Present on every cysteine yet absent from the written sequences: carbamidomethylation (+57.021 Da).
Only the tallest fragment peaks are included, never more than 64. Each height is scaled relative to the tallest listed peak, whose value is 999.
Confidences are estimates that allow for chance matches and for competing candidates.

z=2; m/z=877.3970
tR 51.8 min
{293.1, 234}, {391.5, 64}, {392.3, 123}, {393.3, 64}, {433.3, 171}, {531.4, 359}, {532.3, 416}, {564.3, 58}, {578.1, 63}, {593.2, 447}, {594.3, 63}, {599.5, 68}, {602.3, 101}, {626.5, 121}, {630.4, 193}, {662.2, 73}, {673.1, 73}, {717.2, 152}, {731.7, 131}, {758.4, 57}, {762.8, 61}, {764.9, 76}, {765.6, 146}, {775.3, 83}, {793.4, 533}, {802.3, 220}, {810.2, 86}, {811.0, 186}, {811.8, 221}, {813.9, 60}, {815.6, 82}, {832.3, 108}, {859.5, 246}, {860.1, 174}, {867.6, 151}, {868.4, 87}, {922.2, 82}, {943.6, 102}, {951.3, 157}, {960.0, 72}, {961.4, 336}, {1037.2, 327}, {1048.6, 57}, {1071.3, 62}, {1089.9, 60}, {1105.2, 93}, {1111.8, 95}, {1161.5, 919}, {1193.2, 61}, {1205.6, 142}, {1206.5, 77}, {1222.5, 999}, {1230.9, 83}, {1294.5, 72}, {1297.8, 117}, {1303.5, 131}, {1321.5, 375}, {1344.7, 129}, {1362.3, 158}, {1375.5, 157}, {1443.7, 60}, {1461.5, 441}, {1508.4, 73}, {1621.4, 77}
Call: VFWVGQDESLSNVCN
P(correct): 99%
Next best: none in contention
Modifications: only the fixed ones
Elemental formula: C76H112N20O26S
Calculated mass: 1752.7777 Da
Mass error: +1.0 ppm
Share of listed intensity explained: 57%
Bonds covered: 9 of 14
Residues the ladder does not order: V1-W3, G5-Q6, S11-N12, C14-N15
Peak annotations: 1222.5: y11, 1161.5: b10, 793.4: y7, 593.2: y5, 1461.5: b13, 532.3: b4, 1321.5: y12, 961.4: b8, 1037.2: y9, 293.1: y2, 433.3: b3, 1362.3: b12, 717.2: b6, 1303.5: y12-H2O, 1344.7: b12-H2O, 392.3: y3, 832.3: b7, 775.3: y7-H2O, 922.2: y8, 594.3: y5 isotope, 1443.7: b13-H2O, 1048.6: b9

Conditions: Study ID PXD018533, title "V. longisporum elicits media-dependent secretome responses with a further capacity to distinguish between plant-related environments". Derived from Verticillium longisporum. Recorded for this sample: strain: Vl43; material: culture supernatant (exoproteome); medium: simulated xylem medium; time: 4 days in test medium after 4 days pre-culture. Protease for the digest: trypsin. The instrument was LTQ Orbitrap Velos, and the fragmentation method was CID. The fragment scans are low resolution (about ±0.5 m/z).